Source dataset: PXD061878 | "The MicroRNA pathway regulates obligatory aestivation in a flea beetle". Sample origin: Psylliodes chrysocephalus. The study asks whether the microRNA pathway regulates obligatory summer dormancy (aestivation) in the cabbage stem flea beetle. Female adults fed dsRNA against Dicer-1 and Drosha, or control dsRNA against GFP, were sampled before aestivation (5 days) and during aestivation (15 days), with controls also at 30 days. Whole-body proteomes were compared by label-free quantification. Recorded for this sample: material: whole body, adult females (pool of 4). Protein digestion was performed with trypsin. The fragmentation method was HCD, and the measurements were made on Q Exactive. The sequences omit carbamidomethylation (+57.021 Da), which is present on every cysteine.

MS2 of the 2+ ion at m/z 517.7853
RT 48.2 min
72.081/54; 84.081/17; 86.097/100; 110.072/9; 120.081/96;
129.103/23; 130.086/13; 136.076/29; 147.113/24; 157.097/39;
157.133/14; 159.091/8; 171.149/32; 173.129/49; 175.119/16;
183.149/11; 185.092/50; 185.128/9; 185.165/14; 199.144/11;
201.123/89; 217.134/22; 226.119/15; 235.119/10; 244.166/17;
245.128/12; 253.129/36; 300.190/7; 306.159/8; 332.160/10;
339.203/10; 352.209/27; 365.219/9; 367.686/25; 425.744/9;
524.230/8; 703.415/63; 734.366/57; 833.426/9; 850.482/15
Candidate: SPFPQIFAK
Estimated probability: 0.95
PTMs: none; Precursor error: -3.5 ppm; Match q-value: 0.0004; Protein: Protein misato (PSYICH_LOCUS14430, A0A9P0D4A7); Precursor neutral mass: 1033.556 Da; Residues the ladder does not order: S1-P2, P4-I6, F7-A8
Peaks accounted for:
72.081/54 "unassigned"; 84.081/17 "Imm-K-NH3"; 86.097/100 "Imm-L/I"; 110.072/9 "unassigned"; 120.081/96 "Imm-F";
129.103/23 "y1-H2O"; 130.086/13 "y1-NH3"; 136.076/29 "unassigned"; 147.113/24 "y1"; 157.097/39 "a2";
157.133/14 "unassigned"; 159.091/8 "unassigned"; 171.149/32 "unassigned"; 173.129/49 "unassigned"; 175.119/16 "unassigned";
183.149/11 "unassigned"; 185.092/50 "b2"; 185.128/9 "unassigned"; 185.165/14 "unassigned"; 199.144/11 "unassigned";
201.123/89 "y2-NH3"; 217.134/22 "int(PF-CO)"; 226.119/15 "int(PQ)"; 235.119/10 "unassigned"; 244.166/17 "unassigned";
245.128/12 "int(PF)"; 253.129/36 "unassigned"; 300.190/7 "unassigned"; 306.159/8 "unassigned"; 332.160/10 "b3";
339.203/10 "int(PQI)"; 352.209/27 "y6²⁺"; 365.219/9 "y3"; 367.686/25 "unassigned"; 425.744/9 "y7²⁺";
524.230/8 "unassigned"; 703.415/63 "y6"; 734.366/57 "unassigned"; 833.426/9 "unassigned"; 850.482/15 "y7"